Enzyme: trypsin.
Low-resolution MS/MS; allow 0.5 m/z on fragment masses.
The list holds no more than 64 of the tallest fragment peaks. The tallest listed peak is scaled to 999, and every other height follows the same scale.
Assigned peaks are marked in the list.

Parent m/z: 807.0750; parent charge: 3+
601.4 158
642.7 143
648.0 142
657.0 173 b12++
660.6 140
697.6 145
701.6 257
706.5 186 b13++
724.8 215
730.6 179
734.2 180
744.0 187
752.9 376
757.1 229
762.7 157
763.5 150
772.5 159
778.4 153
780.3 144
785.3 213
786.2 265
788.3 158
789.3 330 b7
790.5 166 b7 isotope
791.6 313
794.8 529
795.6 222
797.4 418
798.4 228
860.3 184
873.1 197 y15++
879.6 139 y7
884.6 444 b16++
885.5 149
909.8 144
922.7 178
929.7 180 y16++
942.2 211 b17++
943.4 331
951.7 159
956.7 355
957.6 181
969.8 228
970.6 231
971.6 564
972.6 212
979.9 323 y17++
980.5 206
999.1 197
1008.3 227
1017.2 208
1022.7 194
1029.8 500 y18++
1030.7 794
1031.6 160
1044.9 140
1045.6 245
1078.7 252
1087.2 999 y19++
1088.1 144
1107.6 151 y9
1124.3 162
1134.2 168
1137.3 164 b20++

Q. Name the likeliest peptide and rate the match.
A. VFDVTLNGEHTVVENLDIYNK [near certain]

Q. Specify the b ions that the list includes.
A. b7, b12, b13, b16, b17 and b20.

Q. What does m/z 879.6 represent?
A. Ion y7 is the peak at m/z 879.6: the last 7 residues (NLDIYNK), charge 1+.